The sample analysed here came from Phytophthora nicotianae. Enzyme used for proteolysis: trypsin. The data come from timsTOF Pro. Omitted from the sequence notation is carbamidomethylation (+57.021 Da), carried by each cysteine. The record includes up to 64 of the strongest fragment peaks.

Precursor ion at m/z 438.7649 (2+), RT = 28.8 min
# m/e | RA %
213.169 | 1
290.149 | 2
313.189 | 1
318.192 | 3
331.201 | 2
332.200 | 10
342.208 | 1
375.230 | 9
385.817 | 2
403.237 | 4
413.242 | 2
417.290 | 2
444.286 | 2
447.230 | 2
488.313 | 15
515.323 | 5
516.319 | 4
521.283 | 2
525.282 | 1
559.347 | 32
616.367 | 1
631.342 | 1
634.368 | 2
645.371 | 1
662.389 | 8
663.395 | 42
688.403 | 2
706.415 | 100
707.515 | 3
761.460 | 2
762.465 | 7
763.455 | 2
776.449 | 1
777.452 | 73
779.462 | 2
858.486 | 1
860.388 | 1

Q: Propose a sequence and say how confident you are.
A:
#1 VAFALLN[+0.9840]K - 0.95

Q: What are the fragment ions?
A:
mz,ion
290.15,int AFA
332.20,int FAL
375.23,y3
403.24,int AFAL
413.24,int ALLN[+0.9840]
488.31,y4
559.35,y5
706.42,y6
777.45,y7

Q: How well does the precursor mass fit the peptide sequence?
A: Since the calculated m/z is 438.7631, the error works out to +4.1 ppm.

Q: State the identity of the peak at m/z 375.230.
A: m/z 375.230 is labelled y3, which refers to the last 3 residues (LNK), charge 1+.